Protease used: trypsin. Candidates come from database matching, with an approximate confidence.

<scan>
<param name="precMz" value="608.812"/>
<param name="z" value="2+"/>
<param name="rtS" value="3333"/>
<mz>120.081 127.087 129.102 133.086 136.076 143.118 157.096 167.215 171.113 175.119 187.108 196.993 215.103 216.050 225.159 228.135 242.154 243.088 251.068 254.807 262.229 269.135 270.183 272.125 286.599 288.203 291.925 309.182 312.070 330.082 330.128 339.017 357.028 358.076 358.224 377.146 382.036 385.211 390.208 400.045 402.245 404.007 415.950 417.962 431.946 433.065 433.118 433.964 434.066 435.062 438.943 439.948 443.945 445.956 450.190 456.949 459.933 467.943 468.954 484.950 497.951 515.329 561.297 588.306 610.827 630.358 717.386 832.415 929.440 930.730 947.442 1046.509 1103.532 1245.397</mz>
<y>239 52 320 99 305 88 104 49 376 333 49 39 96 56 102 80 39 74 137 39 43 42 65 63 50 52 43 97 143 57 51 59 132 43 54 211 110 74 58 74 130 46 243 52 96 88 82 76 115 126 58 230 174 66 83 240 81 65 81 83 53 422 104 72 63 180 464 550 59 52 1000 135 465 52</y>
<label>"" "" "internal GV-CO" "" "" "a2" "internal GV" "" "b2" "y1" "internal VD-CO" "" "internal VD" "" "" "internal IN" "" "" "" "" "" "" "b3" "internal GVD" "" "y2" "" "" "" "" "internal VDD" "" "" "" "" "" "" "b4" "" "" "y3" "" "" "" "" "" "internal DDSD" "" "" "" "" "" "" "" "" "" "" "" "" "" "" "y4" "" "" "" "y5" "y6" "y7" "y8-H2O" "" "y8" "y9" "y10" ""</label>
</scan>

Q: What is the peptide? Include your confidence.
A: {"LGVDDSDINLR": "very high, 99%"}